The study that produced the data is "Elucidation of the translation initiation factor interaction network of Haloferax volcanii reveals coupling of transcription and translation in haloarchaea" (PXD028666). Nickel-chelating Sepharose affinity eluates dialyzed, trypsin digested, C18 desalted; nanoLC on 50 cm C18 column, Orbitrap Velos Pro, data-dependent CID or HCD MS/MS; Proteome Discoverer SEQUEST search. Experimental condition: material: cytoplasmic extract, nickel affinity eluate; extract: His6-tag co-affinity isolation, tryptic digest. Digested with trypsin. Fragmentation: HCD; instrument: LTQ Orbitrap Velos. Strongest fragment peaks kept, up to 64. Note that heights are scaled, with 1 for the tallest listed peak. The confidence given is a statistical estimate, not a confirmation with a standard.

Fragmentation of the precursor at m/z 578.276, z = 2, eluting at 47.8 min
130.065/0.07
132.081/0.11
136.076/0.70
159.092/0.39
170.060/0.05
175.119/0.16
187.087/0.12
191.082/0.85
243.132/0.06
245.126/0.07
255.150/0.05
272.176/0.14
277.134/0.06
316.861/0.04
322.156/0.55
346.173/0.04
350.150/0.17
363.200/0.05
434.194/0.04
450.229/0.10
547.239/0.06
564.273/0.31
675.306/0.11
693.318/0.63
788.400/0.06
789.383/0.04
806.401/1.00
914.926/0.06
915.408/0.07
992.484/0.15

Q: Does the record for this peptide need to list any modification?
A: No, nothing to report.

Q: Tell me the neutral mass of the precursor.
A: 1154.537 Da. Working: subtract the proton mass 1.00728 from the m/z, then multiply by 2.

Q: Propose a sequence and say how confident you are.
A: YWIENSTSR - 0.99

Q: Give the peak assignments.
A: 175.119 = y1 | 363.200 = y3 | 450.229 = y4 | 564.273 = y5 | 693.318 = y6 | 806.401 = y7 | 992.484 = y8 | 350.150 = b2 | 245.126 = y2-NH3 | 346.173 = y3-NH3 | 675.306 = y6-H2O | 322.156 = a2 | 243.132 = IE internal | 136.076 = immonium Y | 159.092 = immonium W